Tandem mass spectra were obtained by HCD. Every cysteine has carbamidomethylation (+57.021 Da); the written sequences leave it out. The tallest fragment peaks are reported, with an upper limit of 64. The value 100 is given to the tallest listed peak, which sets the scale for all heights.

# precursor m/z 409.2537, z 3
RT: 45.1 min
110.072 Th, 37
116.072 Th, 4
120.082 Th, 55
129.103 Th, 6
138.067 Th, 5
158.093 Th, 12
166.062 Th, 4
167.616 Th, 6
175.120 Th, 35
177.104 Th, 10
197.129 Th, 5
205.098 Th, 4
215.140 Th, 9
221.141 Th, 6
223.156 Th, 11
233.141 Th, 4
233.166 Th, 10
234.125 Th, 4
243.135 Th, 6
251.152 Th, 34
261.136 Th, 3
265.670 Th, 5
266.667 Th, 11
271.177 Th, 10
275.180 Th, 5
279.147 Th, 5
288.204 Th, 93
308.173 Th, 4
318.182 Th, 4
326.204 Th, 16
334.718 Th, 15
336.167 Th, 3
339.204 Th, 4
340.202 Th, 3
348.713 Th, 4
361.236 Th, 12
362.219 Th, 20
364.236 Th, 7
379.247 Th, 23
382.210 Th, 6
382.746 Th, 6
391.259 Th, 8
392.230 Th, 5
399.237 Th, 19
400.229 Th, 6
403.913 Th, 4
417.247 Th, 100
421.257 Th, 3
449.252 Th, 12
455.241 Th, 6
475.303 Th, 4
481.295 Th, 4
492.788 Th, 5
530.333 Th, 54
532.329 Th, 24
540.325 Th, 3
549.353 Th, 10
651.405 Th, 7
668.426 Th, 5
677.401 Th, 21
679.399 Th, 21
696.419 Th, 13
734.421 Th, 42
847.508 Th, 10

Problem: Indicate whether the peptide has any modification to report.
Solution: Yes, deamidation on Q8.

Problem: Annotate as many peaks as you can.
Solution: {"y1 +R": 175.12, "y2 +I": 288.20, "y3 +Q[+0.9840]": 417.25, "y4 +I": 530.33, "y4(2+)": 265.67, "y5 +F": 677.40, "y5(2+)": 339.20, "y6 +G": 734.42, "y7 +L": 847.51, "y8(2+) +H": 492.79, "b3 +KLH": 379.25, "b5 +LG": 549.35, "b5(2+)": 275.18, "b6 +F": 696.42, "b6(2+)": 348.71, "y1-NH3": 158.09, "y2-NH3": 271.18, "y3-H2O": 399.24, "b3-H2O": 361.24, "b3-NH3": 362.22, "b4-NH3": 475.30, "b5-NH3": 532.33, "b5-NH3(2+)": 266.67, "b6-NH3": 679.40, "b6-NH3(2+)": 340.20, "a6": 668.43, "int GF-CO": 177.10, "int GF": 205.10, "int IQ[+0.9840]-CO": 215.14, "int LH-CO": 223.16, "int IQ[+0.9840]": 243.14, "int LH": 251.15, "int HLG": 308.17, "int LGF": 318.18, "int LHL": 364.24, "int LHLG": 421.26, "int HLGF": 455.24, "Imm-H": 110.07, "Imm-F": 120.08}

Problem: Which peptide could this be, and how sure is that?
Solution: KLHLGFIQ[+0.9840]IR - 0.99

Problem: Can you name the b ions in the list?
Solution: b3, b5 and b6.

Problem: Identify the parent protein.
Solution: Putative RNA-binding protein Luc7-like 1 (LUC7L, Q9NQ29), residues 213 to 222.

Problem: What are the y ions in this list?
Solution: y1, y2, y3, y4, y5, y6, y7 and y8.